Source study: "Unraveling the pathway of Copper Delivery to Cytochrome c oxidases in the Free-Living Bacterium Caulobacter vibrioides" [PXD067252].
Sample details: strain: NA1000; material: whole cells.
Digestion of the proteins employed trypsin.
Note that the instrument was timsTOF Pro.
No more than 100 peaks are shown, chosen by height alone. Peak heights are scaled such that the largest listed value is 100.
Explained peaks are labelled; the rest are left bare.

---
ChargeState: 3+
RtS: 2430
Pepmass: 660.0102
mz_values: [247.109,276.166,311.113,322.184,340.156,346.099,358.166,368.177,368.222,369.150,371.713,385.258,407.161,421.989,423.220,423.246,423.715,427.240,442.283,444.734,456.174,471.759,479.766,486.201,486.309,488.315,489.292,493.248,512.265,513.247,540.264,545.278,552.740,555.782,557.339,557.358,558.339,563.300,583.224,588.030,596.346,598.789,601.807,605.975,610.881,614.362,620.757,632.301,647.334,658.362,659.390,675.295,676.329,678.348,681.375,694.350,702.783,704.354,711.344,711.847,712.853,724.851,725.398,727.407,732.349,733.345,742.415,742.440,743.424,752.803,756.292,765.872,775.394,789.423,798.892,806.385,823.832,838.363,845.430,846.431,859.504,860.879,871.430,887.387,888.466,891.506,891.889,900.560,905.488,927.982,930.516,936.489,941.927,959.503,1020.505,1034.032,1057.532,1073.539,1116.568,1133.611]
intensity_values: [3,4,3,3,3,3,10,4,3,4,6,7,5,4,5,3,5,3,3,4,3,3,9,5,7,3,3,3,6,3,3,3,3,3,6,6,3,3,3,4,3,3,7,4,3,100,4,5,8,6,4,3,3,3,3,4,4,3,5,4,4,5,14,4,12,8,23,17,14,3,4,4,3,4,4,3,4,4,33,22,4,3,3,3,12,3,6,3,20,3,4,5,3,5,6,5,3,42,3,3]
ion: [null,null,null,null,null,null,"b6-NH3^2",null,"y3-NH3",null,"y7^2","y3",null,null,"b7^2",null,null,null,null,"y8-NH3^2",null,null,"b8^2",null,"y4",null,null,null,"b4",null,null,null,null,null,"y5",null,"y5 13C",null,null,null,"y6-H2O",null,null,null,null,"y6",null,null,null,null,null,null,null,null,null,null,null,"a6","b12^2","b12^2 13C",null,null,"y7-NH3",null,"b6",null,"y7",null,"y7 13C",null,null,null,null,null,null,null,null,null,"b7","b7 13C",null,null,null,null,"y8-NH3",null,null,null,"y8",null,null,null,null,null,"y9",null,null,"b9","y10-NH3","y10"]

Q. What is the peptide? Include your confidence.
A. FHLNYGLLDYQGATPLR (prob. 99%)

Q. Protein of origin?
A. Uncharacterized protein CC_0911 (CC_0911, P33976), residues 458 to 474.

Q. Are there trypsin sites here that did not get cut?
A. Count: 0.

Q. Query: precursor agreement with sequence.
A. Calc. m/z 660.0109, error -1.0 ppm.